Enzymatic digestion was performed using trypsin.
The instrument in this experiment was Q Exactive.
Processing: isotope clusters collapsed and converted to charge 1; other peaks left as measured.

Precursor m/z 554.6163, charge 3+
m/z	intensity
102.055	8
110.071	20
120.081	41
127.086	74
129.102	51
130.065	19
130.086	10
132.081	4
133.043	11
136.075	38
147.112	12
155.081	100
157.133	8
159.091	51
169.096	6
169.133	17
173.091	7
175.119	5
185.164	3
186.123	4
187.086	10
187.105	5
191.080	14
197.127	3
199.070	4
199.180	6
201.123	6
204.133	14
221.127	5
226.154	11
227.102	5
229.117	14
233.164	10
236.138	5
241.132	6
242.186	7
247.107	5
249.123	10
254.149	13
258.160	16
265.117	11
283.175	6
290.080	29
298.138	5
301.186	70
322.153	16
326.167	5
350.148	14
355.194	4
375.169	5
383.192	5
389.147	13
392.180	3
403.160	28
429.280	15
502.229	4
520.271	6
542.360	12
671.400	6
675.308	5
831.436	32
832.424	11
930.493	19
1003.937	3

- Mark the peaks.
  imm E at 102.06, a(2) at 127.09, y(1)-H2O at 129.10, y(1)-NH3 at 130.09, imm C(cam) at 133.04, imm Y at 136.08, y(1) at 147.11, b(2) at 155.08, imm W at 159.09, PV-CO internal at 169.13, y(2)-H2O at 186.12, y(2)-NH3 at 187.11, PV internal at 197.13, VE-CO internal at 201.12, y(2) at 204.13, a(3) at 226.15, VE internal at 229.12, b(3)-H2O at 236.14, IK internal at 242.19, b(3) at 254.15, y(3)-H2O at 283.18, C[Carbamidomethyl]E internal at 290.08, y(3) at 301.19, YW-CO internal at 322.15, PVE internal at 326.17, YW internal at 350.15, a(4) at 355.19, b(4) at 383.19, VC[Carbamidomethyl]E internal at 389.15, VEY internal at 392.18, C[Carbamidomethyl]EI internal at 403.16, y(4) at 429.28, VC[Carbamidomethyl]EI internal at 502.23, y(5) at 542.36, y(6) at 671.40, PVEYW internal at 675.31, y(7) at 831.44

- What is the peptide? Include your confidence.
  GPVEYWVC[Carbamidomethyl]EIKPGK 0.99

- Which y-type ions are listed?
  y1, y2, y3, y4, y5, y6 and y7.

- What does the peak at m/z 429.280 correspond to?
  mz=429.280; ion=y(4); description=the last 4 residues (KPGK), charge 1+

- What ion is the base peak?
  m/z 155.081 is labelled b(2), which refers to the first 2 residues (GP), charge 1+.